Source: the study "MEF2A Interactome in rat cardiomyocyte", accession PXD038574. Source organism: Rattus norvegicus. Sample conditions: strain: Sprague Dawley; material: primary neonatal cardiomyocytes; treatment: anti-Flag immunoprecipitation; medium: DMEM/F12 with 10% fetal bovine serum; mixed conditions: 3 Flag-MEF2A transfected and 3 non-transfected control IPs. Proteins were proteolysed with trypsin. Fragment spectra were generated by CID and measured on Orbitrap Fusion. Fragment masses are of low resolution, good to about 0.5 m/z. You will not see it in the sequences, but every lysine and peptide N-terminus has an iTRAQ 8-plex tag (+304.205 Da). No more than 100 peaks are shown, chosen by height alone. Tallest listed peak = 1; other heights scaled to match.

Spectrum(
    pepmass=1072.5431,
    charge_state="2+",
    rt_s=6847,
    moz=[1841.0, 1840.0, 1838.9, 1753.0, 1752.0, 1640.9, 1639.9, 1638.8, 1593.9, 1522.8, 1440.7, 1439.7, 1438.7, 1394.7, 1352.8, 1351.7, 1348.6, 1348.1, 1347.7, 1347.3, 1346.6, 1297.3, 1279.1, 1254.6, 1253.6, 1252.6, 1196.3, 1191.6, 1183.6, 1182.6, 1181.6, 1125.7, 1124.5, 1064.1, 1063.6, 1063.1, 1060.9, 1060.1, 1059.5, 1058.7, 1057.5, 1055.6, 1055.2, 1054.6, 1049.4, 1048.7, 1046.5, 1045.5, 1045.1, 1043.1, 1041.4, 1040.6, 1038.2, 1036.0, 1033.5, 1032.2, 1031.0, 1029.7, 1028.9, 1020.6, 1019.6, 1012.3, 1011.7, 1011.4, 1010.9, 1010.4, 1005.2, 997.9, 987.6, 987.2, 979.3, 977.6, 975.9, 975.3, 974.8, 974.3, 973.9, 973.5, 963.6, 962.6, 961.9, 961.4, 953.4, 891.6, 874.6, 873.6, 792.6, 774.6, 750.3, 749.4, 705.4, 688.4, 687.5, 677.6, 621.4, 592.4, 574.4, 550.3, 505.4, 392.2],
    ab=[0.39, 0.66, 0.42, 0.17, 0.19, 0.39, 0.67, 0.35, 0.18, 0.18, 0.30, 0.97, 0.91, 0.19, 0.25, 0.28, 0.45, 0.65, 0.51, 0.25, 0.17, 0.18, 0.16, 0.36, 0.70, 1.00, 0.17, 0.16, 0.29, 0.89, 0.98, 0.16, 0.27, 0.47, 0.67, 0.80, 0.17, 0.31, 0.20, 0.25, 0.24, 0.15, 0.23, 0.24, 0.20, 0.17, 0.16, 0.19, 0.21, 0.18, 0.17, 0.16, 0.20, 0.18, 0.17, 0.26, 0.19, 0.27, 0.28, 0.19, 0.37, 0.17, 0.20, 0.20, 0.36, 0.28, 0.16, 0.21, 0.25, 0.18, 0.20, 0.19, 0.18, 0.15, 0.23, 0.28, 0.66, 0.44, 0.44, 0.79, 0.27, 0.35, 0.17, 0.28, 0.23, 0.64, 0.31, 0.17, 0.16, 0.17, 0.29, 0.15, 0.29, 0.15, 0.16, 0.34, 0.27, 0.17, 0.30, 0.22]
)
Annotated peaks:
392.2  b_1
505.4  b_2
550.3  y_6
574.4  b_3-H2O
592.4  b_3
621.4  y_7
677.6  a_4
687.5  b_4-H2O
688.4  b_4-H2O 13C
705.4  b_4
749.4  y_9
774.6  b_5-H2O
792.6  b_5
873.6  b_6-H2O
874.6  b_6-H2O 13C
891.6  b_6
953.4  y_11
962.6  b_7
963.6  b_7 13C
1010.4  y_12
1019.6  b_8
1020.6  b_8 13C
1048.7  a_9
1058.7  b_9-H2O
1063.1  precursor-H2O^2+
1124.5  y_14
1125.7  y_14 13C
1181.6  y_15
1182.6  y_15 13C
1252.6  y_16
1253.6  y_16 13C
1351.7  y_17
1352.8  y_17 13C
1394.7  b_13
1438.7  y_18
1439.7  y_18 13C
1522.8  b_15
1593.9  b_16
1638.8  y_20
1752.0  y_21
1753.0  y_21 13C
Matches:
#1 SISISVAGGGGGFGAAGGFGGR picked at isotope +1 (probable)
Molecular formula: C86[13C]7H147N28[15N]O29; Calculated monoisotopic mass: 2142.1125 Da; Intensity explained: 48%; Backbone bonds with an ion: 13 of 21; Observed mass: 2143.072 Da (M+1 peak); Stretches of unproven order: G12-F13, G14-A15, G17-R22